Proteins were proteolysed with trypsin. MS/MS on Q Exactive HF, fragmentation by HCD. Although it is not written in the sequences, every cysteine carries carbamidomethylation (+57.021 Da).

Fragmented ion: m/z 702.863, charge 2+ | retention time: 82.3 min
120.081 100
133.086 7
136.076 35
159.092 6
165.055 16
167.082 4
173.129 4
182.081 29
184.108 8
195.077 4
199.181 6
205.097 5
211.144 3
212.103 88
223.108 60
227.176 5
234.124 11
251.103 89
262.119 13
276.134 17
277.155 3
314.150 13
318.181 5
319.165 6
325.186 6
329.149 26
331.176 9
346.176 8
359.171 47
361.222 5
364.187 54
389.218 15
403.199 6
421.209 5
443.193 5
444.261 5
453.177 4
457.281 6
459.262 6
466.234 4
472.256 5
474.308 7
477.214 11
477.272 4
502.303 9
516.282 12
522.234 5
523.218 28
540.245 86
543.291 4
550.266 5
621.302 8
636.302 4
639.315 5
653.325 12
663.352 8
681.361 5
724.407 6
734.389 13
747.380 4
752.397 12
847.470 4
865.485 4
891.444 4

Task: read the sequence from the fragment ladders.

The precursor appears at m/z 702.863 with charge 2+; its neutral mass is 1403.711 Da.

y ions, from the C-terminus, starting at water plus a proton (19.018):
y1 182.081: +163.063 = Y
y2 329.149: +147.068 = F
y3 443.193: +114.044 = N
y4 540.245: +97.052 = P
y5 653.325: +113.080 = L/I
Final y -> MH+: 751.39 = a gap that this step does not resolve

b-ion ladder, read starting at the N-terminus, from a single proton (1.007):
b2 251.103: +250.096 = a gap that fits S + Y (order open)
b3 364.187: +113.084 = L/I
b4 477.272: +113.085 = L/I
b6 681.361: +204.089 = a gap that fits F + G (order open)
b7 752.397: +71.036 = A
b8 865.485: +113.088 = L/I

Reading, N- to C-terminus: [gap 250.096]LL[gap 204.089]ALPNFY (unresolved stretches are given as masses). Leu and Ile weigh the same, so both are written L.

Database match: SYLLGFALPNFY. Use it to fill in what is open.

The gap of 250.096 is SY, calculated 250.095.
The gap of 204.089 is GF, calculated 204.090.
Total: 1403.713 Da calculated, 1403.711 Da from the precursor.

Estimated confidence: very strong
Ions assigned:
* 120.081 = F immonium
* 251.103 = b2
* 212.103 = int. PN
* 540.245 = y4
* 223.108 = a2
* 364.187 = b3
* 359.171 = int. PNF
* 136.076 = Y immonium
* 182.081 = y1
* 523.218 = y4-NH3
* 329.149 = y2
* 276.134 = int. GFA
* 389.218 = int. LGFA
* 262.119 = int. NF
* 734.389 = b7-H2O
* 752.397 = b7
* 653.325 = y5
* 516.282 = b5-H2O
* 234.124 = int. NF-CO
* 346.176 = b3-H2O
* 184.108 = int. PN-CO
* 663.352 = b6-H2O
* 199.181 = int. LL-CO
* 459.262 = b4-H2O
* 724.407 = a7
* 325.186 = int. LPN
* 227.176 = int. LL
* 318.181 = int. LGF
* 522.234 = y4-H2O
* 472.256 = int. LPNF
* 443.193 = y3
* 205.097 = int. GF
* 681.361 = b6
* 865.485 = b8
* 847.470 = b8-H2O
* 477.272 = b4
* 636.302 = y5-NH3
* 277.155 = int. YL
* 211.144 = int. LP